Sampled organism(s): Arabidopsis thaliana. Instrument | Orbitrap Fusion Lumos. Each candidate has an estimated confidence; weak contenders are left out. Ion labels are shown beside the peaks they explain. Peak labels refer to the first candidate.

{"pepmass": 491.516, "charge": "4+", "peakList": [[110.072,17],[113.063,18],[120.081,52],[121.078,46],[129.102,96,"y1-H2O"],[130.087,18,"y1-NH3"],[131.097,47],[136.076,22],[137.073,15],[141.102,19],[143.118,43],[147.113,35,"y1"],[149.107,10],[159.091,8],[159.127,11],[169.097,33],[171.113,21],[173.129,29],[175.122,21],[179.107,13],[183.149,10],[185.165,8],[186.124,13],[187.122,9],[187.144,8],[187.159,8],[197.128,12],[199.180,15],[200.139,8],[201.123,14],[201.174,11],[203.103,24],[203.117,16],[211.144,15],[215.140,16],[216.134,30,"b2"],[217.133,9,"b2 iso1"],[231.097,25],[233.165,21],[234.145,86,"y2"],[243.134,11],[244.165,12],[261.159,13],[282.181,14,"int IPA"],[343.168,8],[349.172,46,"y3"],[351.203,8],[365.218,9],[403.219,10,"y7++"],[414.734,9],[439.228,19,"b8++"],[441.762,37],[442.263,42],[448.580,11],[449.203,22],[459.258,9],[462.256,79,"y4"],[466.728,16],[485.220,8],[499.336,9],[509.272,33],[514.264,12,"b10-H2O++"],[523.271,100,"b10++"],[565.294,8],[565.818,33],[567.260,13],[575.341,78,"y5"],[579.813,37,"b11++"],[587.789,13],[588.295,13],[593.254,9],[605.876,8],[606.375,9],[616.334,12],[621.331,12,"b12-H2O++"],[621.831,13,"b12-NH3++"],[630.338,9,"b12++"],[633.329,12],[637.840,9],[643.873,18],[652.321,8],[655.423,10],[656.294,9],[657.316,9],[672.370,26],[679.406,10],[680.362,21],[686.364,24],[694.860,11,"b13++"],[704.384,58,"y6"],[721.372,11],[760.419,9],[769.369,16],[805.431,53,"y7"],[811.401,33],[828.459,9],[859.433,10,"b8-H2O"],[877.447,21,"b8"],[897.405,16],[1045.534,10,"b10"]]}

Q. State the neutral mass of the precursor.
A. Subtract 1.00728 from the m/z and multiply the result by 4: 1962.035 Da.

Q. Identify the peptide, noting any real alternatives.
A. SKEGSM(ox)KIPAITEILDSK
How sure: 99%

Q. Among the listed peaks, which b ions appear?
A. b2, b8, b10, b11, b12 and b13.